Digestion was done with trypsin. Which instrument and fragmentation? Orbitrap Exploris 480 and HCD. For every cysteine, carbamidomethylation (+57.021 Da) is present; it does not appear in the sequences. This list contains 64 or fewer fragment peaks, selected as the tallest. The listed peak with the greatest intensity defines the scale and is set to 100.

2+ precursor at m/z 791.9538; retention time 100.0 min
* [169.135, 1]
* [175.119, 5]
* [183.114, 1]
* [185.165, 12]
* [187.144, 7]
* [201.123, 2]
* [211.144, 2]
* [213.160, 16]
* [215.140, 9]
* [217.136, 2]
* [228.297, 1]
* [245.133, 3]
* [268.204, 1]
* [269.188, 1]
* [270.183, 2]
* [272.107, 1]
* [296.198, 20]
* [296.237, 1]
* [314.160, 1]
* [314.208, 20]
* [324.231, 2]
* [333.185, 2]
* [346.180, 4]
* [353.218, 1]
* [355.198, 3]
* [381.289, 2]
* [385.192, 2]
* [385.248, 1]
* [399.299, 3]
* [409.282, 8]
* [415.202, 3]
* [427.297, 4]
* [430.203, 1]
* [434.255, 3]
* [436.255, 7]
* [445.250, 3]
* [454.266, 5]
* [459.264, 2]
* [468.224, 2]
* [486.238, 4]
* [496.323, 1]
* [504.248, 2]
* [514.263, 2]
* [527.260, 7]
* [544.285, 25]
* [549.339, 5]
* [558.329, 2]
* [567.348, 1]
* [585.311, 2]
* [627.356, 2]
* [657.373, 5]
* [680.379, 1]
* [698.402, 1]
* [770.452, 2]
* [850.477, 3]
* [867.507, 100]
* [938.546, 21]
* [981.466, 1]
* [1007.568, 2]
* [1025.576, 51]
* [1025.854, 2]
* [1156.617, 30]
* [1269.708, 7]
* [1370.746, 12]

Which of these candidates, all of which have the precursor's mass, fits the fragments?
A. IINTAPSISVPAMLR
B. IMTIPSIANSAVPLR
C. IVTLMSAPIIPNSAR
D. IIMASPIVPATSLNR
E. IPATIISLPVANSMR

Option C. Compare the matched b and y ions: 1 for A, 4 for B, 16 for C, 1 for D and 3 for E.

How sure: near certain
What each peak is:
y(1): 175.119
y(3): 333.185
y(5): 544.285
y(6): 657.373
y(7): 770.452
y(8): 867.507
y(8)²⁺: 434.255
y(9): 938.546
y(10): 1025.576
y(11): 1156.617
y(12): 1269.708
y(13): 1370.746
b(2): 213.160
b(3): 314.208
b(4): 427.297
b(5): 558.329
y(4)-NH3: 430.203
y(5)-NH3: 527.260
y(8)-NH3: 850.477
y(10)-H2O: 1007.568
b(3)-H2O: 296.198
b(4)-H2O: 409.282
b(6)-H2O: 627.356
b(7)-H2O: 698.402
a(2): 185.165
a(4): 399.299
int. VT-H2O: 183.114
int. TL-CO: 187.144
int. VT: 201.123
int. PI: 211.144
int. TL: 215.140
int. LM-CO: 217.136
int. LM: 245.133
int. PII: 324.231
int. TLM: 346.180
int. VTLM: 445.250